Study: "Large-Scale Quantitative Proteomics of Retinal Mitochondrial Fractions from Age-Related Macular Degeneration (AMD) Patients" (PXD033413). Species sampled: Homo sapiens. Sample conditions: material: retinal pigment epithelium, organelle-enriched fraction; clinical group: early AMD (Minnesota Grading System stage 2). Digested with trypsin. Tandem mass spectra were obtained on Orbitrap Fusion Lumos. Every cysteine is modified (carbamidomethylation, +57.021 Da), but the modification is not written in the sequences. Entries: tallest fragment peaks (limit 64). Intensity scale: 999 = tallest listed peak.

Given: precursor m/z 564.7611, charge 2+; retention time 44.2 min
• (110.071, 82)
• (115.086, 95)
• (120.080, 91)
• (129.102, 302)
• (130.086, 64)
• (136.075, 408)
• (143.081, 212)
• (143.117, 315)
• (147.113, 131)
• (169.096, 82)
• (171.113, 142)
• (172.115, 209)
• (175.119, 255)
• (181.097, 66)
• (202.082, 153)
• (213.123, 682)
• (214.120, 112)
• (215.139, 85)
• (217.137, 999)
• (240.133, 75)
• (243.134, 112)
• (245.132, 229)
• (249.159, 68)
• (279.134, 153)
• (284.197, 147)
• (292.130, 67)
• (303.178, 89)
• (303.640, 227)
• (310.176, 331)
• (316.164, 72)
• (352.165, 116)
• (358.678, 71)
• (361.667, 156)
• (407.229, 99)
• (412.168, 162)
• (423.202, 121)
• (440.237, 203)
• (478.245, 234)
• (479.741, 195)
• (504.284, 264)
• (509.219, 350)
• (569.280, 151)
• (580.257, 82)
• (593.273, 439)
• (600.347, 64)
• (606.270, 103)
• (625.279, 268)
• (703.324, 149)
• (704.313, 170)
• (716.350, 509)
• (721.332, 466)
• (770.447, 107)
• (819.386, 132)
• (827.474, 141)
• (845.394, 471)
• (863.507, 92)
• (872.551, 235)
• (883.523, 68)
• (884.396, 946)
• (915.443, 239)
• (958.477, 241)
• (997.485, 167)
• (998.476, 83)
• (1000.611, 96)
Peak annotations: 136.08 -> imm Y; 175.12 -> y1; 217.14 -> a2; 245.13 -> b2; 352.17 -> y6-H2O++; 478.25 -> y4; 593.27 -> y5; 703.32 -> y6-H2O; 704.31 -> y6-NH3; 721.33 -> y6; 884.40 -> y7; 997.49 -> y8
Plausible peptides:
1. MLYQDMTAR	0.99
Mods: none
Molecular formula: C47H77N13O15S2
Error: -2.4 ppm
Matched intensity: 34%
Backbone bonds with an ion: 6 of 8
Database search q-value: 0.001
Source protein: von Willebrand factor A domain-containing protein 8 (VWA8, A3KMH1)
Residues: 472-480
Species: Homo sapiens
Order not shown by the fragments: M6-A8